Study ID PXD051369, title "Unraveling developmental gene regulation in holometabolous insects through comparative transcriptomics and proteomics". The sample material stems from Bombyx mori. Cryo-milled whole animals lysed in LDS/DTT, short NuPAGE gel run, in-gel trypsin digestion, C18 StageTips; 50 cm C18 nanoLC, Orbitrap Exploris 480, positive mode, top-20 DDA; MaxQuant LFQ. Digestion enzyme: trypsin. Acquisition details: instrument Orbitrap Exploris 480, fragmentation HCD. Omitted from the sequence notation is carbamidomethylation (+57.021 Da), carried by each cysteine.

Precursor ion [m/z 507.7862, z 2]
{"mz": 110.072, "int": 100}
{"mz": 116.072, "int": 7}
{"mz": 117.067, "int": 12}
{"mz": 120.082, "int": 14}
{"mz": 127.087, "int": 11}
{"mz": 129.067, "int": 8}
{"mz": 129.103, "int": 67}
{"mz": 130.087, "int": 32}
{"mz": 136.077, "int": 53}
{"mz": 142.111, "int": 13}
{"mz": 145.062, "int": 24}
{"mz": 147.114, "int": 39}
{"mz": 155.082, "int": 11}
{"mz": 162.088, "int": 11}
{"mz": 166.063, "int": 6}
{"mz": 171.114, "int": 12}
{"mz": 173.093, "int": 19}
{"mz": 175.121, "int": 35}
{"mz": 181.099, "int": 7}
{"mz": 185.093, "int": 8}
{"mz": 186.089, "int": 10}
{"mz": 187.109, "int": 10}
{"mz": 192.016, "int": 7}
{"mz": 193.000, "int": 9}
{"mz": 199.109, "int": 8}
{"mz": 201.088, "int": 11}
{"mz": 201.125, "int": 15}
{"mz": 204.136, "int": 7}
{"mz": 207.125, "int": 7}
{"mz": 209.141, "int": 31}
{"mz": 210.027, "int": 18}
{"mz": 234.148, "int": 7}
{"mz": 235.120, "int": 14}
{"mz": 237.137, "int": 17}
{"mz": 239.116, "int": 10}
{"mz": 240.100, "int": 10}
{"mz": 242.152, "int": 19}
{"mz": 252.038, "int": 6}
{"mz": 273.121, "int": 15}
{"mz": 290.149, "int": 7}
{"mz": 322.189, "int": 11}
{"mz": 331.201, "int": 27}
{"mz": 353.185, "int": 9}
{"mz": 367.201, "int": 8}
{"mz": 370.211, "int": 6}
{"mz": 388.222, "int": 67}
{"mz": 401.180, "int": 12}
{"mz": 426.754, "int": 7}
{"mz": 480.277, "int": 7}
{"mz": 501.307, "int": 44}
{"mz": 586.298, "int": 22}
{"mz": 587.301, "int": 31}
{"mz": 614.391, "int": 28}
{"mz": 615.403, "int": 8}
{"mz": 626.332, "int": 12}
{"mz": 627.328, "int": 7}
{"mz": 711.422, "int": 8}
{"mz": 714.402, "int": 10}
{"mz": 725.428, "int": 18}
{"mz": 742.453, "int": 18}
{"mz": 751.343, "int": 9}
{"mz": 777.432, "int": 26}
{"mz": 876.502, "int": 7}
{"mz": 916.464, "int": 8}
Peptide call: SGQQILGPSK 99%
Chemical formula: C43H75N13O15
Precursor mass error: +7.2 ppm
Matched intensity: 39%
Bonds covered: 8 of 9
Precursor neutral mass: 1013.558 Da
Residues whose order the peaks leave open: S1-G2
Fragment ions:
117.07 → a2
129.10 → y1-H2O
130.09 → y1-NH3
145.06 → b2
147.11 → y1
234.15 → y2
242.15 → y5-H2O 2+
273.12 → b3
331.20 → y3
370.21 → y4-H2O
388.22 → y4
401.18 → b4
426.75 → y8-H2O 2+
501.31 → y5
614.39 → y6
725.43 → y7-NH3
742.45 → y7